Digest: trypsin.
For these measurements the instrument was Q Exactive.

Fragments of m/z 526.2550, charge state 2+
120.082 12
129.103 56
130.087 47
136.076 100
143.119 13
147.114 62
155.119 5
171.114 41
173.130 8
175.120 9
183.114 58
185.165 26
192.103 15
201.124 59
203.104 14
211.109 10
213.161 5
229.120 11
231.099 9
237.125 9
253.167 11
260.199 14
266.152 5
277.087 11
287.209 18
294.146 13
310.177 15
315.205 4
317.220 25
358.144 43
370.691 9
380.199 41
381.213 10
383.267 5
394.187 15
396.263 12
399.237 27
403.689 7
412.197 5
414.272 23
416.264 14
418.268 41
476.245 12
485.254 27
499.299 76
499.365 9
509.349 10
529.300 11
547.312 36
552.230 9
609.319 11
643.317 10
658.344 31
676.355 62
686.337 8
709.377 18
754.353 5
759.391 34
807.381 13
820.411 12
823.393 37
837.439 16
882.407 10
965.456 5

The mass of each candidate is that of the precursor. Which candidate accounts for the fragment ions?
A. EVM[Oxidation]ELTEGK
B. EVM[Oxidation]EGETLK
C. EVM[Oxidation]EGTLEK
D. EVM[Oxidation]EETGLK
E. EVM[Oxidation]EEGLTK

Pick D, EVM[Oxidation]EETGLK. Compare the matched b and y ions: 6 for A, 7 for B, 6 for C, 9 for D and 7 for E.

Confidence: confident
Peak labels: 147.114 is y1, 260.199 is y2, 317.220 is y3, 418.268 is y4, 547.312 is y5, 676.355 is y6, 823.393 is y7, 412.197 is y7++, 229.120 is b2, 129.103 is y1-H2O, 130.087 is y1-NH3, 529.300 is y5-H2O, 658.344 is y6-H2O, 759.391 is y7-CH4SO, 380.199 is y7-CH4SO++, 403.689 is y7-NH3++, 211.109 is b2-H2O, 358.144 is b3-H2O, 201.124 is a2